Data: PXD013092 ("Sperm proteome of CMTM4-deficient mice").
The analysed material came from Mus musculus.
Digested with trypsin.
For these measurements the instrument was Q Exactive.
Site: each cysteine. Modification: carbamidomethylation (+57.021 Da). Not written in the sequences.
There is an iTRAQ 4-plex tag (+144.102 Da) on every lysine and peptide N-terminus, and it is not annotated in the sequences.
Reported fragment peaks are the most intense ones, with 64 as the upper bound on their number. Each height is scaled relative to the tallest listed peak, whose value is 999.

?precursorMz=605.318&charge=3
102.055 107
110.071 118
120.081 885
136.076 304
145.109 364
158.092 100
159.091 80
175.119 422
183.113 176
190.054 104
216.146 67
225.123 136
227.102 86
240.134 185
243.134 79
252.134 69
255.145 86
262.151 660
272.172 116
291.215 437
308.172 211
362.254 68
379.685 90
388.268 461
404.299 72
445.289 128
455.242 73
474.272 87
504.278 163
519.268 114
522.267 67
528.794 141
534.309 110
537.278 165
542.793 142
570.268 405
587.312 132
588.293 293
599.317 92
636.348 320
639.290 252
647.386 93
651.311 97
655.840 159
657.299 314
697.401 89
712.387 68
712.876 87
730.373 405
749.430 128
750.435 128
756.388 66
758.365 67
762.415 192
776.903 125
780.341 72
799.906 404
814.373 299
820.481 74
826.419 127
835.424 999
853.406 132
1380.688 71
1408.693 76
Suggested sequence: ASSFVLALEPELESR and a sodium ion in place of a proton (+21.982 Da), position not fixed by the fragments (confidence 90%)
Fragment matches: 175.12 y1+, 262.15 y2+, 504.28 y4+, 730.37 y6+, 712.88 y12++, 756.39 y13++, 799.91 y14++, 216.15 b1+, 537.28 b4+, 636.35 b5+, 749.43 b6+, 158.09 y1-NH3+, 519.27 b4-H2O+, 599.32 prec-H2O+++, 102.06 imm. E, 120.08 imm. F, 145.11 cleaved tag